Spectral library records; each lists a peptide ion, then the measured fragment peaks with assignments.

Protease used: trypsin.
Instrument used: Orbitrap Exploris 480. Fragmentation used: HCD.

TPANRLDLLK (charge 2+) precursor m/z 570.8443
101.072 3
101.108 4 K immonium
110.072 4
110.511 3
120.080 3
129.066 4
129.103 59 y1-H2O
130.087 49 y1-NH3
143.119 3
145.099 2
147.099 3
147.114 100 y1
147.129 3
155.082 3
165.398 2
167.329 3
171.113 14 a2
175.120 3
197.131 5
199.109 10 b2
199.183 4
201.089 3
201.126 5
216.099 4
242.187 4 y2-H2O
244.168 7
246.184 3
260.198 31 y2
270.148 4 b3
275.126 3
307.176 3
325.190 9
334.183 8
373.282 25 y3
384.706 25 b7++
390.724 7
405.237 3
424.257 8
427.251 9
432.242 5 b8-H2O++
432.735 3 b8-NH3++
433.270 3
434.213 3
441.247 19 b8++
447.269 4
461.781 3
471.296 8
483.794 7
486.258 4
488.318 3
488.790 4 b9-H2O++
497.793 5 b9++
500.284 7
511.303 4
511.809 9 y9-NH3++
520.320 89 y9++
540.303 7
543.331 3
548.831 62
552.349 4
561.841 21 precursor-H2O++
577.300 3
592.837 7
601.399 3 y5
613.333 3
653.374 5 b6
667.355 8 int PANRLD
698.873 10
710.338 4
711.331 4
724.372 14
750.401 4 b7-H2O
751.385 4 b7-NH3
755.904 3
757.498 3 y6
768.405 80 b7
780.444 13
796.491 3
837.464 11
853.501 4
863.481 4 b8-H2O
864.473 3
865.522 4
871.539 9 y7
881.278 3
881.488 95 b8
893.528 14
922.552 8
925.569 4
942.581 28 y8
950.548 15
951.563 7
966.584 22 a9
976.569 3 b9-H2O
977.557 4 b9-NH3
985.393 4
994.574 77 b9
1011.600 3
1012.580 9
1039.632 9 y9
Estimated confidence: confident

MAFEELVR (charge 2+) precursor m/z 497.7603
101.072 2
104.053 44 M immonium
120.081 33 F immonium
127.088 1
130.069 16
157.134 2
158.064 3
158.093 1 y1-NH3
175.091 56 a2
175.119 10 y1
185.129 2
191.119 5 int AF-CO
203.086 32 b2
219.115 3 int AF
249.125 9 int FE-CO
257.162 2 y2-NH3
259.094 1 int EE
274.189 4 y2
277.120 8 int FE
305.133 1
350.156 4 b3
368.223 2
370.246 1 y3-NH3
372.177 1 int EEL
387.273 10 y3
387.711 1 y6-H2O++
396.719 5 y6++
406.163 4 int FEE
418.221 2
437.231 2
473.754 2
477.198 1 int AFEE
516.317 39 y4
519.249 1 int FEEL
627.351 6 y5-H2O
645.220 1
645.360 53 y5
774.411 1
775.409 1 y6-NH3
792.430 100 y6
793.622 1
809.363 3
863.467 65 y7
873.450 2
880.397 2
Estimated confidence: confident

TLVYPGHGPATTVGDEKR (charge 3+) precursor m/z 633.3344
101.072 6
110.072 9 H immonium
120.081 4
129.103 21
136.076 9 Y immonium
143.119 4
145.061 2
155.084 2 int PG
165.984 2
175.120 11 y1
186.089 3
186.124 2
187.145 93 a2
187.167 3
195.089 4 int GH
207.307 2
213.160 2 int LV
215.140 70 b2
219.112 3
235.146 7 int VY-CO
243.112 2
257.896 2
263.140 3 int VY
269.188 2
280.106 4
283.142 4
288.205 5
292.143 7 int PGH
301.153 3
302.661 2 y5++
303.214 9 y2
314.209 20 b3
330.143 4
349.165 7 int PGHG
352.197 2 y6++
417.659 2
427.220 2
432.257 8 y3
455.200 4
474.580 6
484.293 3
485.200 2
495.745 2
497.267 3 b10++
512.236 2
524.192 3
529.268 2 y4-H2O
547.287 3 y4
554.276 4
565.794 3 y11++
576.826 2
604.305 17 y5
606.295 2
611.302 4
615.340 3
616.329 2
624.331 3
624.825 5
625.307 5 y12-H2O++
645.322 8
662.832 9 y13++
699.405 2
701.343 2
702.359 16 y14-H2O++
704.364 4
711.363 100 y14++
711.609 3
737.244 20
738.232 4
741.349 2
771.438 5
775.380 3
783.886 6 y15-H2O++
784.388 7 y15-NH3++
784.879 2
792.896 49 y15++
804.431 9 y7
808.285 13
818.433 2
827.435 2
833.427 3 y16-H2O++
833.924 5 y16-NH3++
842.433 25 y16++
843.952 3
880.464 2
905.474 4 y8
919.326 3
937.324 10
938.341 2
967.561 29
990.481 3
1073.566 23 y10
1074.553 12
1094.579 2 b11
1130.582 26 y11
1217.908 2
1324.665 3 y13
1421.716 2 y14
1600.908 2
Estimated confidence: confident